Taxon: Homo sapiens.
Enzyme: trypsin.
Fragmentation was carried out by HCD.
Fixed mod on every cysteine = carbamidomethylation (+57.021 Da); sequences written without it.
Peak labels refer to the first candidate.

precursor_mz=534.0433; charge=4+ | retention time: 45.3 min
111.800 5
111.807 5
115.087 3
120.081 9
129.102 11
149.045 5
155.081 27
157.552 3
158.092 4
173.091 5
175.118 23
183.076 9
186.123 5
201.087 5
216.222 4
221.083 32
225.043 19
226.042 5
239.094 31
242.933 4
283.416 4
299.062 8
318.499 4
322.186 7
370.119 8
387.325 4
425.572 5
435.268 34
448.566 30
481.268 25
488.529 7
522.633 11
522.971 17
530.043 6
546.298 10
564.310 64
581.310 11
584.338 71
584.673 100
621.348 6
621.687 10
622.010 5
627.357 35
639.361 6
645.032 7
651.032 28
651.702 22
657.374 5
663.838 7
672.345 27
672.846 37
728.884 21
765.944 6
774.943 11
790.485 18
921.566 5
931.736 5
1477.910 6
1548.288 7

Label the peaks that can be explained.
175.118: y1 +R
322.186: y2 +F
435.268: y3 +I
564.310: y4 +E
790.485: y6 +LI
522.633: y13(3+)
584.338: y15(3+) +GK
627.357: y16(3+) +E
651.032: y17(3+) +A
488.529: y17(4+)
183.076: b2 +[Gln->pyro-Glu]-QA
672.345: b13(2+)
448.566: b13(3+)
728.884: b14(2+) +L
158.092: y1-17
546.298: y4-18
155.081: a2
173.091: AE-28 internal
186.123: GK internal
201.087: AE internal
120.081: immonium F
522.971: y13(3+) iso1
584.673: y15(3+) iso1
672.846: b13(2+) iso1

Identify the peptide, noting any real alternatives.
[Gln->pyro-Glu]-QAAEGKPRPRPGDLIEIFR
Conf.: almost certain